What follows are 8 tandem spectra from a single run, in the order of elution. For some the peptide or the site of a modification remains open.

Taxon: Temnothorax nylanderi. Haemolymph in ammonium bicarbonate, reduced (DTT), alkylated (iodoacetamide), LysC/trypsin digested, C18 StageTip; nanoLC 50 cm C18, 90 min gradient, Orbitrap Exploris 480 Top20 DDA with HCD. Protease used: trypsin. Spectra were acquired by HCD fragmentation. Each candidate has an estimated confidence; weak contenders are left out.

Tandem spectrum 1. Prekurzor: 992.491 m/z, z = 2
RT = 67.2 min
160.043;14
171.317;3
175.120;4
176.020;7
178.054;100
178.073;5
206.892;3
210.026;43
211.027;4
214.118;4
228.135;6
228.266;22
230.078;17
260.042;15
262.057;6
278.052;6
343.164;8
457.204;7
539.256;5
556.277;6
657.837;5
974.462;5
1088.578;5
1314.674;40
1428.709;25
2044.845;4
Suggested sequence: DNLNVNPETTEQVNQLR (fairly confident)
Matched peaks:
160.043;14 [n/a]
171.317;3 [n/a]
175.120;4 [y1]
176.020;7 [n/a]
178.054;100 [n/a]
178.073;5 [n/a]
206.892;3 [n/a]
210.026;43 [n/a]
211.027;4 [n/a]
214.118;4 [n/a]
228.135;6 [n/a]
228.266;22 [n/a]
230.078;17 [b2]
260.042;15 [n/a]
262.057;6 [n/a]
278.052;6 [n/a]
343.164;8 [b3]
457.204;7 [b4]
539.256;5 [n/a]
556.277;6 [b5]
657.837;5 [y11^2+]
974.462;5 [n/a]
1088.578;5 [y9]
1314.674;40 [y11]
1428.709;25 [y12]
2044.845;4 [n/a]

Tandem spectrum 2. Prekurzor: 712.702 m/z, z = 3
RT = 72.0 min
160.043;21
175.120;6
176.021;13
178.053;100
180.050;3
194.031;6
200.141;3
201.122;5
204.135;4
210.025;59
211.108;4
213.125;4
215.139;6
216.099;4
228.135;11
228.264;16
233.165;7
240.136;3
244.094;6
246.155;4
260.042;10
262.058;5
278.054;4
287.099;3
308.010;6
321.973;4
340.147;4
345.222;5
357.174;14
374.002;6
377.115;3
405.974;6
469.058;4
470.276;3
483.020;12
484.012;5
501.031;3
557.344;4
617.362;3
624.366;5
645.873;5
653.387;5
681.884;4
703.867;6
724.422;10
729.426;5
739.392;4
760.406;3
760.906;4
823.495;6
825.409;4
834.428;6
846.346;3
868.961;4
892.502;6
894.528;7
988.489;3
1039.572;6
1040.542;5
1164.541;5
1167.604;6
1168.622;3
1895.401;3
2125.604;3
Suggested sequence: LNEIM[+15.9949]NDGPELAVAHK[+43.0058]VAR (fairly confident)
Matched peaks:
160.043;21 [n/a]
175.120;6 [y1]
176.021;13 [n/a]
178.053;100 [n/a]
180.050;3 [n/a]
194.031;6 [n/a]
200.141;3 [a2]
201.122;5 [n/a]
204.135;4 [n/a]
210.025;59 [n/a]
211.108;4 [b2-17]
213.125;4 [n/a]
215.139;6 [n/a]
216.099;4 [n/a]
228.135;11 [b2]
228.264;16 [n/a]
233.165;7 [n/a]
240.136;3 [n/a]
244.094;6 [n/a]
246.155;4 [y2]
260.042;10 [n/a]
262.058;5 [n/a]
278.054;4 [n/a]
287.099;3 [n/a]
308.010;6 [n/a]
321.973;4 [n/a]
340.147;4 [b3-17]
345.222;5 [y3]
357.174;14 [b3]
374.002;6 [n/a]
377.115;3 [n/a]
405.974;6 [n/a]
469.058;4 [n/a]
470.276;3 [n/a]
483.020;12 [n/a]
484.012;5 [n/a]
501.031;3 [n/a]
557.344;4 [n/a]
617.362;3 [y11^2+]
624.366;5 [n/a]
645.873;5 [y12^2+]
653.387;5 [y5]
681.884;4 [n/a]
703.867;6 [n/a]
724.422;10 [y6]
729.426;5 [n/a]
739.392;4 [n/a]
760.406;3 [y14^2+]
760.906;4 [y14^2+ isotope]
823.495;6 [y7]
825.409;4 [y15-17^2+]
834.428;6 [n/a]
846.346;3 [n/a]
868.961;4 [n/a]
892.502;6 [n/a]
894.528;7 [y8]
988.489;3 [n/a]
1039.572;6 [n/a]
1040.542;5 [n/a]
1164.541;5 [n/a]
1167.604;6 [n/a]
1168.622;3 [n/a]
1895.401;3 [n/a]
2125.604;3 [n/a]

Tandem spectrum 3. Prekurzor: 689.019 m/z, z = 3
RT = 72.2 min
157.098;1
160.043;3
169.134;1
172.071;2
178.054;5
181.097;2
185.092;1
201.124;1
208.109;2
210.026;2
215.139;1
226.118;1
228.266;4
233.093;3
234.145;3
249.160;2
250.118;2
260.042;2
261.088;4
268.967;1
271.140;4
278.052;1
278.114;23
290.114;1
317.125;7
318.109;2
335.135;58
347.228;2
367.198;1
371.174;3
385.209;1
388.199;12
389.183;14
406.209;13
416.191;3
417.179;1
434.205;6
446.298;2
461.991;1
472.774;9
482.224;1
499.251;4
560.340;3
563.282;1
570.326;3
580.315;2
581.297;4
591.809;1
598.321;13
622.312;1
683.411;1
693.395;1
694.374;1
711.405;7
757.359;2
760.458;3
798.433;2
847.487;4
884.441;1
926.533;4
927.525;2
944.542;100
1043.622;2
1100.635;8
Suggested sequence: LSPGPVDDTPLDHLNTSGTK via the M+1 peak (tentative)
Matched peaks:
157.098;1 [n/a]
160.043;3 [n/a]
169.134;1 [n/a]
172.071;2 [n/a]
178.054;5 [n/a]
181.097;2 [n/a]
185.092;1 [n/a]
201.124;1 [b2]
208.109;2 [n/a]
210.026;2 [n/a]
215.139;1 [n/a]
226.118;1 [n/a]
228.266;4 [n/a]
233.093;3 [n/a]
234.145;3 [n/a]
249.160;2 [n/a]
250.118;2 [n/a]
260.042;2 [n/a]
261.088;4 [n/a]
268.967;1 [n/a]
271.140;4 [n/a]
278.052;1 [n/a]
278.114;23 [n/a]
290.114;1 [n/a]
317.125;7 [n/a]
318.109;2 [n/a]
335.135;58 [n/a]
347.228;2 [n/a]
367.198;1 [n/a]
371.174;3 [n/a]
385.209;1 [n/a]
388.199;12 [n/a]
389.183;14 [n/a]
406.209;13 [n/a]
416.191;3 [n/a]
417.179;1 [n/a]
434.205;6 [n/a]
446.298;2 [n/a]
461.991;1 [n/a]
472.774;9 [n/a]
482.224;1 [n/a]
499.251;4 [n/a]
560.340;3 [n/a]
563.282;1 [n/a]
570.326;3 [n/a]
580.315;2 [n/a]
581.297;4 [n/a]
591.809;1 [y11^2+]
598.321;13 [n/a]
622.312;1 [n/a]
683.411;1 [n/a]
693.395;1 [n/a]
694.374;1 [n/a]
711.405;7 [n/a]
757.359;2 [y14^2+]
760.458;3 [n/a]
798.433;2 [n/a]
847.487;4 [n/a]
884.441;1 [n/a]
926.533;4 [n/a]
927.525;2 [n/a]
944.542;100 [n/a]
1043.622;2 [n/a]
1100.635;8 [n/a]

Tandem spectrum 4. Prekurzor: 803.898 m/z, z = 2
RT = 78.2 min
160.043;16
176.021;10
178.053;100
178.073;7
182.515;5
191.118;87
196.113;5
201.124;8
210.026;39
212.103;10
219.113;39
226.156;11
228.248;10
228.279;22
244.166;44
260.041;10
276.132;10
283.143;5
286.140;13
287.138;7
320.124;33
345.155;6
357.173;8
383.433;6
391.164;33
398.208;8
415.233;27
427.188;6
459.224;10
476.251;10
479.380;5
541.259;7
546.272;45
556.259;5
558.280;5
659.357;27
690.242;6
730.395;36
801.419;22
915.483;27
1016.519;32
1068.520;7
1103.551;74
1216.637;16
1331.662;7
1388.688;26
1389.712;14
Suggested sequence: no peptide assigned

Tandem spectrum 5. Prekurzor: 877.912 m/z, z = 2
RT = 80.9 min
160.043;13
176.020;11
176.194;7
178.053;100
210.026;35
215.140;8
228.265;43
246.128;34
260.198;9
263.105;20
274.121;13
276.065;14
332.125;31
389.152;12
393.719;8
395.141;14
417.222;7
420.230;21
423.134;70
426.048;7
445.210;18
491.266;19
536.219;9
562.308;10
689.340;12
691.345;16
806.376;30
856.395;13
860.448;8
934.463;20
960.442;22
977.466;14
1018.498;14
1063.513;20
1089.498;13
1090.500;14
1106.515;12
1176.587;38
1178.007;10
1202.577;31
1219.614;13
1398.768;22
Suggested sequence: FDC[+57.0215]ILEK[+43.0058]DEAAC[+57.0215]LK (fairly confident)
Matched peaks:
160.043;13 [n/a]
176.020;11 [n/a]
176.194;7 [n/a]
178.053;100 [n/a]
210.026;35 [n/a]
215.140;8 [n/a]
228.265;43 [n/a]
246.128;34 [n/a]
260.198;9 [y2]
263.105;20 [b2]
274.121;13 [n/a]
276.065;14 [n/a]
332.125;31 [n/a]
389.152;12 [internal DC[+57.0215]I]
393.719;8 [n/a]
395.141;14 [a3]
417.222;7 [n/a]
420.230;21 [y3]
423.134;70 [b3]
426.048;7 [n/a]
445.210;18 [n/a]
491.266;19 [y4]
536.219;9 [b4]
562.308;10 [y5]
689.340;12 [n/a]
691.345;16 [y6]
806.376;30 [y7]
856.395;13 [n/a]
860.448;8 [n/a]
934.463;20 [n/a]
960.442;22 [y8-17]
977.466;14 [y8]
1018.498;14 [n/a]
1063.513;20 [n/a]
1089.498;13 [y9-17]
1090.500;14 [y9-17 isotope]
1106.515;12 [y9]
1176.587;38 [n/a]
1178.007;10 [n/a]
1202.577;31 [y10-17]
1219.614;13 [y10]
1398.768;22 [n/a]

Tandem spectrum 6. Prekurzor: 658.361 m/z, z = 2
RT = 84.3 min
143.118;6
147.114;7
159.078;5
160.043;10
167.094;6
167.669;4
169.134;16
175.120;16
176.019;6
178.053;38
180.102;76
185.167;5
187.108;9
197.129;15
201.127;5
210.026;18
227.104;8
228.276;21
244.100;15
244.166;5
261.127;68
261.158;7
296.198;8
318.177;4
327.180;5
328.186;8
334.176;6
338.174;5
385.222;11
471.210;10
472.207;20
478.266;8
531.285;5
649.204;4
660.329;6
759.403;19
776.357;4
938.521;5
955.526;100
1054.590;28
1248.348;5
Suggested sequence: LM[+15.9949]VPVVENLER via the M+1 peak (confident)
Matched peaks:
143.118;6 [n/a]
147.114;7 [n/a]
159.078;5 [n/a]
160.043;10 [n/a]
167.094;6 [n/a]
167.669;4 [n/a]
169.134;16 [n/a]
175.120;16 [y1]
176.019;6 [n/a]
178.053;38 [n/a]
180.102;76 [n/a]
185.167;5 [n/a]
187.108;9 [n/a]
197.129;15 [b2-64]
201.127;5 [n/a]
210.026;18 [n/a]
227.104;8 [n/a]
228.276;21 [n/a]
244.100;15 [n/a]
244.166;5 [n/a]
261.127;68 [b2]
261.158;7 [n/a]
296.198;8 [b3-64]
318.177;4 [n/a]
327.180;5 [n/a]
328.186;8 [internal VVE]
334.176;6 [n/a]
338.174;5 [n/a]
385.222;11 [n/a]
471.210;10 [n/a]
472.207;20 [n/a]
478.266;8 [y8^2+]
531.285;5 [y4]
649.204;4 [n/a]
660.329;6 [y5]
759.403;19 [y6]
776.357;4 [n/a]
938.521;5 [n/a]
955.526;100 [y8]
1054.590;28 [y9]
1248.348;5 [n/a]

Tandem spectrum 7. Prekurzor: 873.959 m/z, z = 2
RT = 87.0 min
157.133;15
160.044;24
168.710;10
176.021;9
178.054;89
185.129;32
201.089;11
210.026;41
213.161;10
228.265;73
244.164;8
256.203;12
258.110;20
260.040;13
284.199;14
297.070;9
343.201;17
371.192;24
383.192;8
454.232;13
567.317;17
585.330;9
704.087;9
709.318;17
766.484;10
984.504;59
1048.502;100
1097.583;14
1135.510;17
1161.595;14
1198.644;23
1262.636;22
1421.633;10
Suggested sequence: IAEGITLPELGM[+15.9949]TQEK via the M+1 peak (fairly confident)
Matched peaks:
157.133;15 [a2]
160.044;24 [n/a]
168.710;10 [n/a]
176.021;9 [n/a]
178.054;89 [n/a]
185.129;32 [b2]
201.089;11 [n/a]
210.026;41 [n/a]
213.161;10 [n/a]
228.265;73 [n/a]
244.164;8 [n/a]
256.203;12 [n/a]
258.110;20 [internal AEG]
260.040;13 [n/a]
284.199;14 [n/a]
297.070;9 [n/a]
343.201;17 [a4]
371.192;24 [b4]
383.192;8 [n/a]
454.232;13 [n/a]
567.317;17 [b6-18]
585.330;9 [b6]
704.087;9 [n/a]
709.318;17 [y6]
766.484;10 [n/a]
984.504;59 [y9-64]
1048.502;100 [y9]
1097.583;14 [y10-64]
1135.510;17 [n/a]
1161.595;14 [y10]
1198.644;23 [y11-64]
1262.636;22 [y11]
1421.633;10 [n/a]

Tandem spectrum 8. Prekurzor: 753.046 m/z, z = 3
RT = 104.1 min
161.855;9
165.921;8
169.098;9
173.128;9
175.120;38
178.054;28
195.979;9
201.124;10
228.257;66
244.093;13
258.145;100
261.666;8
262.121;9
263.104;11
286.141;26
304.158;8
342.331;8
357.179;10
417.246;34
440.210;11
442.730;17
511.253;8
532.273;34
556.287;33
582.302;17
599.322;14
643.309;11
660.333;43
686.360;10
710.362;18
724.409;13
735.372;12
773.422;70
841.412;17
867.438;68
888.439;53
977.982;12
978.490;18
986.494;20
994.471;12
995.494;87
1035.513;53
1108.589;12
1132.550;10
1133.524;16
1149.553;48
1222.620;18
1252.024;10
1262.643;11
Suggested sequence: [+57.0215]-DINRPVDQLNFDLQDLER (tentative); or D[+57.0215]INRPVDQLNFDLQDLER (doubtful)
Matched peaks (top candidate):
161.855;9 [n/a]
165.921;8 [n/a]
169.098;9 [n/a]
173.128;9 [n/a]
175.120;38 [y1]
178.054;28 [n/a]
195.979;9 [n/a]
201.124;10 [n/a]
228.257;66 [n/a]
244.093;13 [internal DQ]
258.145;100 [a2]
261.666;8 [n/a]
262.121;9 [internal NF]
263.104;11 [internal FD]
286.141;26 [b2]
304.158;8 [y2]
342.331;8 [n/a]
357.179;10 [internal DQL]
417.246;34 [y3]
440.210;11 [n/a]
442.730;17 [n/a]
511.253;8 [n/a]
532.273;34 [y4]
556.287;33 [b4]
582.302;17 [n/a]
599.322;14 [n/a]
643.309;11 [y5-17]
660.333;43 [y5]
686.360;10 [n/a]
710.362;18 [n/a]
724.409;13 [n/a]
735.372;12 [b6-17]
773.422;70 [y6]
841.412;17 [n/a]
867.438;68 [b7]
888.439;53 [y7]
977.982;12 [y16-17^2+]
978.490;18 [y16-17^2+ isotope]
986.494;20 [y16^2+]
994.471;12 [n/a]
995.494;87 [b8]
1035.513;53 [y8]
1108.589;12 [b9]
1132.550;10 [n/a]
1133.524;16 [n/a]
1149.553;48 [y9]
1222.620;18 [b10]
1252.024;10 [n/a]
1262.643;11 [y10]